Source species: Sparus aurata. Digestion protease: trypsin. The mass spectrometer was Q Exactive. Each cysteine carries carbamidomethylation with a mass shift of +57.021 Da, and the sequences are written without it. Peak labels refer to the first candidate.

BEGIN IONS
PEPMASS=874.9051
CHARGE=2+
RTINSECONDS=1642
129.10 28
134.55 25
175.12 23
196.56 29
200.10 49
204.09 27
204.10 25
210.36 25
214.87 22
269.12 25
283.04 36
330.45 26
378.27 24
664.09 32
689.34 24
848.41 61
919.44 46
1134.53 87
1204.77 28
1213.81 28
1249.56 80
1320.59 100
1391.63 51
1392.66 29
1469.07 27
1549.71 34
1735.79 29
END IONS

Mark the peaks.
y1 at 175.12; y7 at 848.41; y8 at 919.44; y10 at 1134.53; y11 at 1249.56; y12 at 1320.59; y13 at 1391.63; y15 at 1549.71; b2 at 200.10; b3-H2O at 269.12

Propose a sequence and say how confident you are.
AQSAAADSQANTELSER (confidence 99%)

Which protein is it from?
ELKS/RAB6-interacting/CAST family member 1 (LOC115595301, A0A671VQJ0), residues 746 to 762.

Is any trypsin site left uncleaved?
None.